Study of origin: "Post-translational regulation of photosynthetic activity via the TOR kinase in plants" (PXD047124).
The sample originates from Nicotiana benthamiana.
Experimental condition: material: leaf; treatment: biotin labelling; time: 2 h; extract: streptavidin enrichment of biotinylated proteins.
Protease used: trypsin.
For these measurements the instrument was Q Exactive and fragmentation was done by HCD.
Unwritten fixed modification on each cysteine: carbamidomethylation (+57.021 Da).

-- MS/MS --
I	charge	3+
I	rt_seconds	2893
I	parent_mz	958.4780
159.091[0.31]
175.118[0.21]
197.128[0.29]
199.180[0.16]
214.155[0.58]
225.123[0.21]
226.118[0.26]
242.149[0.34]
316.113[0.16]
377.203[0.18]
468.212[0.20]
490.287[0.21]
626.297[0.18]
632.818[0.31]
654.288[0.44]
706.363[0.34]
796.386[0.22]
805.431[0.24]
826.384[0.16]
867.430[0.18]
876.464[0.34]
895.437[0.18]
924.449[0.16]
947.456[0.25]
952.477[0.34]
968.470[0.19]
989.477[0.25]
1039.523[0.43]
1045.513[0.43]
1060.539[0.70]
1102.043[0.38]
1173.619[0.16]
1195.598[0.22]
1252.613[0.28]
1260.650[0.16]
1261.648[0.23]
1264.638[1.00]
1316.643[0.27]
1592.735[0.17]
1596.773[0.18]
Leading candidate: QLENWLIENHGFQPQYAVSELTEK
Conf.: secure
Modified residues: none
Elemental formula: C130H193N33O41
Error: +3.1 ppm
Explained intensity: 67%
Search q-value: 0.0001
Stretches of unproven order: Q1-L2, E3-W5, I7-E8, G11-Q13, P14-Q15, S19-E20, T22-K24
Ion assignments:
159.091	imm W
214.155	a2
225.123	b2-NH3
226.118	int(QP)
242.149	b2
377.203	y3
468.212	b4-NH3
490.287	y4
632.818	y11^2
654.288	b5-NH3
706.363	y6
796.386	b13-H2O^2
805.431	y7
867.430	y15^2
876.464	y8
924.449	y16^2
952.477	precursor-H2O^3
1039.523	y9
1045.513	y18^2
1102.043	y19^2
1264.638	y11
1316.643	y22^2
1592.735	b13-NH3
1596.773	y14